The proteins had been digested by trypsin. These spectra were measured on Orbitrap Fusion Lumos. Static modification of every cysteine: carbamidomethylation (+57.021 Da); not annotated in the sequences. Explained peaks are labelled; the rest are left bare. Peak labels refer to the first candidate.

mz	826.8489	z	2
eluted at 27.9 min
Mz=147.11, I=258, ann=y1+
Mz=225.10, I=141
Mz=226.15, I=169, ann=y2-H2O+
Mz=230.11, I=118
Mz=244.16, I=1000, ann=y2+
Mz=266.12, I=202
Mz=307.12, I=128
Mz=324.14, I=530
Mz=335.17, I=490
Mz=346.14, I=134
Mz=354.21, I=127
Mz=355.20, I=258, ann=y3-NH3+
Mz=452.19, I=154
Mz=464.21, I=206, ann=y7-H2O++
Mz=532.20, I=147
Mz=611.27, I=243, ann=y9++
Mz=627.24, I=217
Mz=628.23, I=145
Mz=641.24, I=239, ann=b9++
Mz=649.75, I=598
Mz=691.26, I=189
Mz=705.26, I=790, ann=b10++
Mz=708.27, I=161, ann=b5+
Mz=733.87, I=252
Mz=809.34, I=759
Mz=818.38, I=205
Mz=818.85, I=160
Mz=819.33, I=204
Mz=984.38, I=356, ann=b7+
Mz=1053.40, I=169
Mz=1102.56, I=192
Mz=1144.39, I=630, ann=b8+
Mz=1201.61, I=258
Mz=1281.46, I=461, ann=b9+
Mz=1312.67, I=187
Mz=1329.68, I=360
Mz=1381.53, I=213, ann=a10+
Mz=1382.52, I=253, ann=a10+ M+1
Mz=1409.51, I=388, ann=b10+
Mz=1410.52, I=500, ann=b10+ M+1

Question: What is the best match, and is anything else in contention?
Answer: CDRFEFECHQPK (prob. 99%)

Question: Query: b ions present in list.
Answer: b5, b7, b8, b9 and b10.

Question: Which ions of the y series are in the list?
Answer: y1, y2 and y9.

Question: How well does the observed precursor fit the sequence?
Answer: Error in ppm: -2.4 (calculated m/z 826.8508).